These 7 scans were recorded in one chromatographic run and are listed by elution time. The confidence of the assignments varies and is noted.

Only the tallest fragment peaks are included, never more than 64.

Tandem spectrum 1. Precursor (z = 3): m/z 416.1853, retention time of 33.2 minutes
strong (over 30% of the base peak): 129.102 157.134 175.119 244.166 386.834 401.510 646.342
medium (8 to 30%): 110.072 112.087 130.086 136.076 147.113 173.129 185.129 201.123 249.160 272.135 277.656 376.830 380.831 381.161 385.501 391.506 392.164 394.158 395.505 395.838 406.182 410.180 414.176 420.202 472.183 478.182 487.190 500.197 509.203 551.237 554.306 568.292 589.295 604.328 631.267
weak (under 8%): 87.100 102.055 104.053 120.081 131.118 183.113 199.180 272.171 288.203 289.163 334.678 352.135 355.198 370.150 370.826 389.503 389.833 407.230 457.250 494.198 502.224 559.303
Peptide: TKTEISEMNR, carrying a calcium ion in place of two protons (+37.947 Da) at an undetermined site - 40%
Interpreted peaks: 102.055 (imm. E); 104.053 (imm. M); 112.087 (imm. R-17); 175.119 (y1); 272.135 (y2-17); 289.163 (y2); 394.158 (y6^2); 410.180 (parent-18^3); 414.176 (b7^2); 420.202 (y3); 500.197 (y8-18^2); 509.203 (y8^2)

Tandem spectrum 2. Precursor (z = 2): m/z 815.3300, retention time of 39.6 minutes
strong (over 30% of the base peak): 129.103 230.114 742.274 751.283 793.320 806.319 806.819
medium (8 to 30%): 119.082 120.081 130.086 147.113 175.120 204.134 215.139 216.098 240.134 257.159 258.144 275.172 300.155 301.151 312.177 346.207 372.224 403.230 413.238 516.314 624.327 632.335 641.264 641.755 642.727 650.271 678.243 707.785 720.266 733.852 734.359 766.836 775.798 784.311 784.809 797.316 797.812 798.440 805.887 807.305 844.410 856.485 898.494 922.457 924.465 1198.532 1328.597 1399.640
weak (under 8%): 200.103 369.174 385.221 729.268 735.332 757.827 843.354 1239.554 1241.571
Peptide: NTDQASMPDNTAAQK, carrying a calcium ion in place of two protons (+37.947 Da) at an undetermined site - 40%
Interpreted peaks: 129.103 (y1-18); 130.086 (y1-17); 147.113 (y1); 216.098 (b2); 257.159 (y2-18); 258.144 (y2-17); 275.172 (y2); 346.207 (y3); 632.335 (y6); 707.785 (y13^2); 806.319 (parent-18^2); 806.819 (parent-17^2); 844.410 (y8)

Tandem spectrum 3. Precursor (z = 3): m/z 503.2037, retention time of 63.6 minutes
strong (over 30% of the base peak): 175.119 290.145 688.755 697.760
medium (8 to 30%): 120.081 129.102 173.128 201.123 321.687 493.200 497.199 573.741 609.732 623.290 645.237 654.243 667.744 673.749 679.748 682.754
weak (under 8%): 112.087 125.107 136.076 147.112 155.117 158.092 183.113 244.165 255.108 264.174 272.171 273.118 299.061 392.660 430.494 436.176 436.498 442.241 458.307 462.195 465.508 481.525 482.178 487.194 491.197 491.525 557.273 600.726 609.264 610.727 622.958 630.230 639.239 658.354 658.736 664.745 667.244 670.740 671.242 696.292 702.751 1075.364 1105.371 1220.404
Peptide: LSSQEAASSFGDDR with a calcium ion in place of two protons (+37.947 Da) (unlocalised) - 90%
Interpreted peaks: 112.087 (imm. R-17); 120.081 (imm. F); 158.092 (y1-17); 173.128 (a2); 175.119 (y1); 183.113 (b2-18); 201.123 (b2); 273.118 (y2-17); 290.145 (y2); 436.498 (y12^3); 462.195 (y4); 465.508 (y13^3); 497.199 (parent-18^3); 609.264 (y5); 610.727 (y11^2); 645.237 (y12-18^2); 654.243 (b6); 688.755 (y13-18^2); 696.292 (y6); 697.760 (y13^2); 1075.364 (y10-17)

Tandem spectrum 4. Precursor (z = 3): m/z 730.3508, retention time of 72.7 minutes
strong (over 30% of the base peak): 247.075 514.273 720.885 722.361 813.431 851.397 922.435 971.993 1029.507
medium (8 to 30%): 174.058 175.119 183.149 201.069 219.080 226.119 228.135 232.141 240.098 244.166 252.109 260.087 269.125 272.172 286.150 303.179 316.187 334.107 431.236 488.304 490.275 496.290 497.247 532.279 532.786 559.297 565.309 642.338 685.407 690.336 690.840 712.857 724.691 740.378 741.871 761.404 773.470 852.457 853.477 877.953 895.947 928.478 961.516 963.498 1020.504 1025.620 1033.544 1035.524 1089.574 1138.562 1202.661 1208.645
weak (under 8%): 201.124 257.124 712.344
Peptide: MDSTEPAYSEKR[+28.0313]YDEIVK - 20% or MDSTEPAYSEK[+28.0313]RYDEIVK - 20%
Interpreted peaks under the best match: 219.080 (a2); 247.075 (b2); 334.107 (b3); 488.304 (y4); 813.431 (y13^2); 877.953 (y14^2); 928.478 (y15^2); 971.993 (y16^2); 1020.504 (y17-18^2); 1029.507 (y17^2)

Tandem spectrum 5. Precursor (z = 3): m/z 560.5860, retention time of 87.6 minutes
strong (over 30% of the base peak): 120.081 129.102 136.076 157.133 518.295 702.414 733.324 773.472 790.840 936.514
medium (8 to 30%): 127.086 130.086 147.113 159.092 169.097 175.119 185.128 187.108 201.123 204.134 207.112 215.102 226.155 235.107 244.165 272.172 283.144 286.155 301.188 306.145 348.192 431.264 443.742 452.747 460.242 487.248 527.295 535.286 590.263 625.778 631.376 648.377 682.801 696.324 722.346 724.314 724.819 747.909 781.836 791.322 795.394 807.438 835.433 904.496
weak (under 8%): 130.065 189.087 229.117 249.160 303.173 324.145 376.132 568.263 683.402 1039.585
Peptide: VDTNAPDLSLEGPEGK with a calcium ion in place of two protons (+37.947 Da); the site is not settled - 90%
Interpreted peaks: 129.102 (y1-18); 130.086 (y1-17); 147.113 (y1); 187.108 (a2); 204.134 (y2); 215.102 (b2); 487.248 (y5); 590.263 (y11^2); 625.778 (y12^2); 682.801 (y13^2); 724.314 (y14-18^2); 724.819 (y14-17^2); 733.324 (y14^2); 781.836 (y15-18^2); 790.840 (y15^2)

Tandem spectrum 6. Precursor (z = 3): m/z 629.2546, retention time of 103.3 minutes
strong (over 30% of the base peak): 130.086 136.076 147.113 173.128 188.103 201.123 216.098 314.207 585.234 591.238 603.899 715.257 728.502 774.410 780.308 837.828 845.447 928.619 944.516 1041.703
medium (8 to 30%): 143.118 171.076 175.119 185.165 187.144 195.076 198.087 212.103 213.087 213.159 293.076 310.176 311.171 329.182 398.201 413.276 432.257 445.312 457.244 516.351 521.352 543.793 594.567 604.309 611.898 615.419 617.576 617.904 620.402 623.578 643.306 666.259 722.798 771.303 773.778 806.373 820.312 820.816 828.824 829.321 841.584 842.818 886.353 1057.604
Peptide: NPDDITQEEYGEFYK with a potassium ion in place of a proton (+37.956 Da); the site is not settled - 90%
Interpreted peaks: 130.086 (y1-17); 136.076 (imm. Y); 147.113 (y1); 195.076 (b2-17); 212.103 (b2); 310.176 (y2); 457.244 (y3); 591.238 (y14^3); 623.578 (parent-17^3); 643.306 (y5); 666.259 (y10^2); 722.798 (y11^2); 771.303 (y12-18^2); 780.308 (y12^2); 806.373 (y6); 828.824 (y13-18^2); 829.321 (y13-17^2); 837.828 (y13^2); 886.353 (y14^2)

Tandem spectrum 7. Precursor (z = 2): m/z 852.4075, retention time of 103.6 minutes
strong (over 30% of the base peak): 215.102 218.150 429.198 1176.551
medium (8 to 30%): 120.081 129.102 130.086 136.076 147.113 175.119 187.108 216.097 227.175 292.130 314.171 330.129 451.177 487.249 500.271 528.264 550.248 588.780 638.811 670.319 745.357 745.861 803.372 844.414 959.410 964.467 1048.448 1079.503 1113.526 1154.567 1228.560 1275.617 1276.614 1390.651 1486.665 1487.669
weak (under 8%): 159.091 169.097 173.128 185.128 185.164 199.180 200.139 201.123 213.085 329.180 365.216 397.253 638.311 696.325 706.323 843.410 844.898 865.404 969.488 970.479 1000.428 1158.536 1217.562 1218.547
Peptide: unassigned

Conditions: Species listed for the study: Homo sapiens and Mus musculus. Protease for the digest: trypsin. The peptides were measured on Q Exactive.